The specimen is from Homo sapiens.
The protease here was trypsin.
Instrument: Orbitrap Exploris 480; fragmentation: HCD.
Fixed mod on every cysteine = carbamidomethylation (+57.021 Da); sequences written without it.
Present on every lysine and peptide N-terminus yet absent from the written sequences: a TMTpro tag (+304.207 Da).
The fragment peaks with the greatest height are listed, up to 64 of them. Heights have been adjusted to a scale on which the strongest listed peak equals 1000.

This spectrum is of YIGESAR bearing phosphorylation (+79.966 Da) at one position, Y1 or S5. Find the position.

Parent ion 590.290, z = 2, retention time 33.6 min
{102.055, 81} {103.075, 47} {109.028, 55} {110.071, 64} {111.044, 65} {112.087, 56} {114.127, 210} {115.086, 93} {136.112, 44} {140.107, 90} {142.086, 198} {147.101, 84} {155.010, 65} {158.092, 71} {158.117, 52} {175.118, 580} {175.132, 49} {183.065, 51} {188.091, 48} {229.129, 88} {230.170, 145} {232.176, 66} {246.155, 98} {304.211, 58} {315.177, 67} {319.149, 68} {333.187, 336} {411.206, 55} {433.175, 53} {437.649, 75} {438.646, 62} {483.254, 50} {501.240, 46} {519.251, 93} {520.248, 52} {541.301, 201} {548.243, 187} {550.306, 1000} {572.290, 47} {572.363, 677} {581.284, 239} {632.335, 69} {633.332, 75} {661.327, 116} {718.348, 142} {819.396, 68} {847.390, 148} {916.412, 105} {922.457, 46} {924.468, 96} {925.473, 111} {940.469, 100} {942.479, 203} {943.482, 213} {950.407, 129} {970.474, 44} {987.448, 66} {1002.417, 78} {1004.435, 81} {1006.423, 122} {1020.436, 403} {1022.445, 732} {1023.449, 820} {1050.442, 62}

The evidence from y3 at 333.187, b1 at 548.243 and b4 at 847.390 fits Y1 and not S5. The modified residue is Y1: Y[Phospho]IGESAR.

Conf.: 0.99
Interpreted peaks:
102.055,imm(E)
112.087,imm(R-NH3)
158.092,y1-NH3
175.118,y1
229.129,y2-NH3
246.155,y2
315.177,y3-H2O
333.187,y3
501.240,y5-H2O
519.251,y5
520.248,a1
541.301,precursor-H3PO4++
548.243,b1
581.284,precursor-H2O++
632.335,y6
633.332,a2
661.327,b2
718.348,b3
819.396,a4
847.390,b4
916.412,b5-H2O
987.448,b6-H2O